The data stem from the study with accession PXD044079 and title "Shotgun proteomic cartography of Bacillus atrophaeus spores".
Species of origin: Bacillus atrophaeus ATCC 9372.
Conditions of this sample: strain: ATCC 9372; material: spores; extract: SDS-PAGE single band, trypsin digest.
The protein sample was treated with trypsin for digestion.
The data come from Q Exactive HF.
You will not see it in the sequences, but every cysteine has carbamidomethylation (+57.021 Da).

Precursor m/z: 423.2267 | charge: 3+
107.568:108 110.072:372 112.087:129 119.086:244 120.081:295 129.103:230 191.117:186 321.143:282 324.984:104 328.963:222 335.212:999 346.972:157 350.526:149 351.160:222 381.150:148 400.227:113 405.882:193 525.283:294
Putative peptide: AFHQDIRPQR
ID confidence: strong
Formula: C55H86N20O15; Matched intensity: 60%; Cleavages seen: 3 of 9; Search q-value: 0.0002; Protein's organism: Bacillus atrophaeus; Neutral mass: 1266.658 Da; Order not fixed by the main ion series: A1-F2, H3-D5, I6-R7, P8-R10
Ions assigned: 400.227 y3 +PQR, 335.212 y5^2 +IR, 525.283 y8^2 +HQD, 350.526 y8^3, 191.117 a2, 381.150 int(HQD), 110.072 imm H, 112.087 imm R-17, 120.081 imm F